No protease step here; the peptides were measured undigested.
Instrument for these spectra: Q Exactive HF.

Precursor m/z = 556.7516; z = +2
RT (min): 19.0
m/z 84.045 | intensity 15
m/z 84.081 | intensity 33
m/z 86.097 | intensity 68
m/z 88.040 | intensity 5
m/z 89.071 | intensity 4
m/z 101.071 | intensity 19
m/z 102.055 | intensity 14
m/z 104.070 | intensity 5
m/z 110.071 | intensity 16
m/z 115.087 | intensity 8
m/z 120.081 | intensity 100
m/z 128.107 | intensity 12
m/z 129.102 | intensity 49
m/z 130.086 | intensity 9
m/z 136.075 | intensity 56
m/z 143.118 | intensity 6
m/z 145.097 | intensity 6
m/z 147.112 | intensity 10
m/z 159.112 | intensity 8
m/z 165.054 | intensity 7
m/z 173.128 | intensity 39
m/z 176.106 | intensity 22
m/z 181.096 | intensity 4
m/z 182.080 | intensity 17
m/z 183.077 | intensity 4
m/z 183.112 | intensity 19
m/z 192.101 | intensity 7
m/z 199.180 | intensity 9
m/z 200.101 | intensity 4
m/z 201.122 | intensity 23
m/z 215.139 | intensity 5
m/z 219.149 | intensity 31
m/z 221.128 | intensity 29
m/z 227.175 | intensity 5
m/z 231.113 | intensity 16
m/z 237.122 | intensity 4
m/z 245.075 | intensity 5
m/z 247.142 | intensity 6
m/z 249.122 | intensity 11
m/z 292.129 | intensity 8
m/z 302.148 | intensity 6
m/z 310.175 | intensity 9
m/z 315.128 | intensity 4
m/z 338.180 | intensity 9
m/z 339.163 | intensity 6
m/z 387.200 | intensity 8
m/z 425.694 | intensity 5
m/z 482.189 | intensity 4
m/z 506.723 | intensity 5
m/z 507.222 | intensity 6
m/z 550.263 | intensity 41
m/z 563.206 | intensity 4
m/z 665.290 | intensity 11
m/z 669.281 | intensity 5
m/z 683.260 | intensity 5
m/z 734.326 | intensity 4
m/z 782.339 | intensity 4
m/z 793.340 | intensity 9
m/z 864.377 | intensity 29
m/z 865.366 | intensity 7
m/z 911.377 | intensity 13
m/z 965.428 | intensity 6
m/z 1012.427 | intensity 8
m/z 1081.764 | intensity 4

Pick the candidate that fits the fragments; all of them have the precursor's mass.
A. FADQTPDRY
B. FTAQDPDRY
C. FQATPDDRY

Answer: B (FTAQDPDRY).

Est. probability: 0.99
Assignments: 84.045: immonium Q-NH3 | 88.040: immonium D | 101.071: immonium Q | 120.081: immonium F | 136.075: immonium Y | 182.080: y1 | 221.128: a2 | 231.113: b2-H2O | 249.122: b2 | 302.148: b3-H2O | 315.128: internal AQD | 338.180: y2 | 550.263: y4 | 665.290: y5 | 793.340: y6 | 864.377: y7 | 865.366: y7 iso1 | 965.428: y8